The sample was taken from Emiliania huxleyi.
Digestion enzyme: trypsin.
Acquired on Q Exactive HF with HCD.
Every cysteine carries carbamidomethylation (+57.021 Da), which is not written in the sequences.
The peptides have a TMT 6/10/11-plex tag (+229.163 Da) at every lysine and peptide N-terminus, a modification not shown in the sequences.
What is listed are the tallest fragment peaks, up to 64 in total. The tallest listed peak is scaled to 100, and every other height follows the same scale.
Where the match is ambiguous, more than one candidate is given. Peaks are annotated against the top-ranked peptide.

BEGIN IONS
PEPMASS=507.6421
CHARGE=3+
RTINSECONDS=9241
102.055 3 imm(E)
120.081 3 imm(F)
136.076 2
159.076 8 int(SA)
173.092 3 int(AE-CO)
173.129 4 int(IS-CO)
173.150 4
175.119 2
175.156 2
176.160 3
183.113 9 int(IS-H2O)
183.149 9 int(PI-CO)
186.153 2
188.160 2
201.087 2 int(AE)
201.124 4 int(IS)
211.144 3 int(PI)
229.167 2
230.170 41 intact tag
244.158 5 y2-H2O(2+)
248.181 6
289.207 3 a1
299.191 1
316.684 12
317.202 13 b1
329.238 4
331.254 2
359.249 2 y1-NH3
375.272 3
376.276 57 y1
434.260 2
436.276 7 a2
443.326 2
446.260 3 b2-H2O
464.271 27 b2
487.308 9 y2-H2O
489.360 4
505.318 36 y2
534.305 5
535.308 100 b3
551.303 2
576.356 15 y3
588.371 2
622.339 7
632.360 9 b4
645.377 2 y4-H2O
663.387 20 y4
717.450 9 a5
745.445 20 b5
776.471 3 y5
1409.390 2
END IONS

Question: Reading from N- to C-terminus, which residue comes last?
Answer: Lysine (K).

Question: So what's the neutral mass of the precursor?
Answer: From (m/z − 1.00728) × 3 we get 1519.904 Da.

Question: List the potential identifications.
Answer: SFAPIISAEK (99%)

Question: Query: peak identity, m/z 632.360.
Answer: The signal at m/z 632.360 corresponds to b4, namely the first 4 residues (SFAP), charge 1+.

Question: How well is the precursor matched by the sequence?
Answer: The theoretical value, m/z 507.6411, yields a relative error of +1.9 ppm.

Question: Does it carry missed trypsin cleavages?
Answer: Count: 0.

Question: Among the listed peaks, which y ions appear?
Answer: y1, y2, y3, y4 and y5.